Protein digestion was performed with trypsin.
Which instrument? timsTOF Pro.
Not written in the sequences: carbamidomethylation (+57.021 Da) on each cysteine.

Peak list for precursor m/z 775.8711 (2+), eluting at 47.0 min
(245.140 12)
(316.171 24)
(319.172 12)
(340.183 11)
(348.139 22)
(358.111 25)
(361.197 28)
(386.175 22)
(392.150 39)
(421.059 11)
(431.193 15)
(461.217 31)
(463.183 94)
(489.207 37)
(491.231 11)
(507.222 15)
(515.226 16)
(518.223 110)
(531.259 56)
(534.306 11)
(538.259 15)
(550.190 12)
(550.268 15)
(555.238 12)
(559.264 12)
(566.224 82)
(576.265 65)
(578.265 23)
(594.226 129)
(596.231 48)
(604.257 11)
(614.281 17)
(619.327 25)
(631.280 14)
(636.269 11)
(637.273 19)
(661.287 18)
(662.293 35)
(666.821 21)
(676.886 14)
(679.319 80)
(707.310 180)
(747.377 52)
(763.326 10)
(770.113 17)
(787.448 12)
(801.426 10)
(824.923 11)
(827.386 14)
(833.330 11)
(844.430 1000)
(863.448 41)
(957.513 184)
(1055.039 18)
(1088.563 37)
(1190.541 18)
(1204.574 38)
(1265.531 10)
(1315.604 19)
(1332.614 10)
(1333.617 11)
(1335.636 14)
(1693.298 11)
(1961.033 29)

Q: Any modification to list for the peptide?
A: No.

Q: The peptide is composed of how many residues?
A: A total of 13 residues.

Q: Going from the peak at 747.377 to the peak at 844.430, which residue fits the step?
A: Gap: 97.053 | Match: proline (P) | Residue mass: 97.053

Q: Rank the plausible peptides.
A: AFEDMLPESVAWR (prob. 99%)

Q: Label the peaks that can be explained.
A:
ion	m/z
y2	361.197
y6	747.377
y7	844.430
y8	957.513
y9	1088.563
y11	1332.614
y11^2	666.821
b4	463.183
b5	594.226
b6	707.310
b11	1190.541
y11-NH3	1315.604
y11 iso1	1333.617

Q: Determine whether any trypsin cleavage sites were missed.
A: No, none.

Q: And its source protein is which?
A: asparagine synthase (glutamine-hydrolyzing) (asnB, A0A1J7CNT2), residues 437 to 449 (not unique: other genes encoding it, 1).

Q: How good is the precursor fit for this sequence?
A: Referenced to the computed m/z of 775.8690, the error is +2.7 ppm.

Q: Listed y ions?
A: y2, y6, y7, y8, y9 and y11.